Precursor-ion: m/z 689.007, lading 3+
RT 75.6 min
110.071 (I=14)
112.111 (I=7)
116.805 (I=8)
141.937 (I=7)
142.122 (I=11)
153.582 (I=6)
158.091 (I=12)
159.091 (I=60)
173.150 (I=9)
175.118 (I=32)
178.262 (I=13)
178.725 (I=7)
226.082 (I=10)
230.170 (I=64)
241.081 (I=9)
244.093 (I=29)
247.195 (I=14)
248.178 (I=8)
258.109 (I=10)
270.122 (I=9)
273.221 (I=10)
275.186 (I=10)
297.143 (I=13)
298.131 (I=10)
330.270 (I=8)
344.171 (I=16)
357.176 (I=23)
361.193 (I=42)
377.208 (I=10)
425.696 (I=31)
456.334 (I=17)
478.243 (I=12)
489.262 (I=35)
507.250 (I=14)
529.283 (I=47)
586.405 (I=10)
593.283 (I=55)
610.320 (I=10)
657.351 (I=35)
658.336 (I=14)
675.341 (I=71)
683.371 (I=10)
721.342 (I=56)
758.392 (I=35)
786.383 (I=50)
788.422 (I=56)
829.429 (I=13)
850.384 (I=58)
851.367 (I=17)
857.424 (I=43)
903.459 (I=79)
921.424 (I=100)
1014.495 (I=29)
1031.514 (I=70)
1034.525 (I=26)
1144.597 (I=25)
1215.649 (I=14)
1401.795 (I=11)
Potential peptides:
1) (+229.16)-M(+15.99)TDQEAIQDLWQWR | 0.99
Mods: a TMT 6/10/11-plex tag on the N-terminus and oxidation on M1 | Molecular formula: C88[13C]4H138N23[15N]O28S | Monoisotopic mass: 2063.9938 Da | Matched intensity: 71% | Backbone bonds with an ion: 11 of 13 | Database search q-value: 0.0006 | Residues whose order the peaks leave open: T2-D3, Q12-W13
Ion assignments:
y1 175.118
y3 489.262
y4 675.341
y5 788.422
y6 903.459
y7 1031.514
y8 1144.597
y9 1215.649
b1 377.208
b3 593.283
b4 721.342
b5 850.384
b6 921.424
b7 1034.525
y1-NH3 158.091
y2-NH3 344.171
y7-NH3 1014.495
y7-H2O^2 507.250
b3-CH4SO 529.283
b5-CH4SO 786.383
b6-CH4SO 857.424
internal DQ 244.093
internal QE 258.109
internal IQD 357.176
Imm-W 159.091
whole tag 230.170

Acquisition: Species in the dataset: Homo sapiens and Rattus norvegicus. The proteins were cleaved with Arg-C. Data were collected with HCD fragmentation on Orbitrap Fusion Lumos.